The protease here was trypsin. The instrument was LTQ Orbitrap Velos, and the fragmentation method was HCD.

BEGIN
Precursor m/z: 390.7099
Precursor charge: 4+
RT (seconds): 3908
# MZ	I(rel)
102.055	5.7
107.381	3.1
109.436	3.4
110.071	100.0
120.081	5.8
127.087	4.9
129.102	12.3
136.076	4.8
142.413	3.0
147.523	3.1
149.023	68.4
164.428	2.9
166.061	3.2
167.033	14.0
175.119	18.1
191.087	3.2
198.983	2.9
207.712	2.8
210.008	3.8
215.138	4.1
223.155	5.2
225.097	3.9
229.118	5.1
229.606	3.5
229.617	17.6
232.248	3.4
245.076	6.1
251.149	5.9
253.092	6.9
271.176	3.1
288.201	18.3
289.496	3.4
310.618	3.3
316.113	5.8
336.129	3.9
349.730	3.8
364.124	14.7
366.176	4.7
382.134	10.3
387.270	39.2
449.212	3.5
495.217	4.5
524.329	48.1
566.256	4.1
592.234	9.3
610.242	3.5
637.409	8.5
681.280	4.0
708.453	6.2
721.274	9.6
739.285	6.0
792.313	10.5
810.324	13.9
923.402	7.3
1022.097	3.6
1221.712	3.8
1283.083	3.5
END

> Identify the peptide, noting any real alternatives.
IEDHLDEAIHVLR (high)

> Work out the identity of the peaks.
102.055: E immonium, 110.071: H immonium, 175.119: y1, 215.138: a2, 223.155: internal HL-CO, 225.097: internal DH-CO, 229.118: internal LD, 245.076: internal ED, 251.149: internal HL, 253.092: internal DH, 271.176: y2-NH3, 288.201: y2, 316.113: internal DEA, 364.124: internal EDH-H2O, 366.176: internal DHL, 382.134: internal EDH, 387.270: y3, 495.217: b4, 524.329: y4, 637.409: y5, 708.453: y6, 923.402: b8

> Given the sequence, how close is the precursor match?
The error is +0.1 ppm relative to the theoretical m/z of 390.7099.

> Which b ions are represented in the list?
b4 and b8.